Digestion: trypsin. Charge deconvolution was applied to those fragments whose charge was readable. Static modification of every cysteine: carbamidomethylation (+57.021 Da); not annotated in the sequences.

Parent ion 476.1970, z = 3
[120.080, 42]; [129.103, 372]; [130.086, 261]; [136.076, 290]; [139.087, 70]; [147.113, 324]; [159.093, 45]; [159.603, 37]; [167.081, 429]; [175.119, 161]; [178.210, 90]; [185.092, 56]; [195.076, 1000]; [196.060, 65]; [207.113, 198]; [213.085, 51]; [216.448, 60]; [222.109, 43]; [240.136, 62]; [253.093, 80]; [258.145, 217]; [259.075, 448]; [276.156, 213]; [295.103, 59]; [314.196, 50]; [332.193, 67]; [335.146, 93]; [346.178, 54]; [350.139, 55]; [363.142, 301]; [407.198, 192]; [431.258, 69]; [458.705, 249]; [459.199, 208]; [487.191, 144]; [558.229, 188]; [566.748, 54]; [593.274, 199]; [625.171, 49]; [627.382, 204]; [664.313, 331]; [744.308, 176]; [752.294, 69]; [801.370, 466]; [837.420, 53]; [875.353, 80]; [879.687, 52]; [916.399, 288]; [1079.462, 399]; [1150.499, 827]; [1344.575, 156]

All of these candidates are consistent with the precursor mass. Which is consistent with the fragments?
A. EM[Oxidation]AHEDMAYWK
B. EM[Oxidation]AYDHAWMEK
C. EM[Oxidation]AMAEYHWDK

Answer: B, EM[Oxidation]AYDHAWMEK. Compare the matched b and y ions: 3 for A, 10 for B and 3 for C.

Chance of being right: 99%
Peaks accounted for:
1150.499  y9
801.370  y6
259.075  b2-H2O
1079.462  y8
129.103  y1-H2O
664.313  y5
147.113  y1
136.076  imm. Y
916.399  y7
130.086  y1-NH3
458.705  y7++
258.145  y2-H2O
276.156  y2
593.274  y4
407.198  y3
487.191  AYDH internal
253.093  DH internal
566.748  y9-H2O++
213.085  b2-CH4SO
159.093  imm. W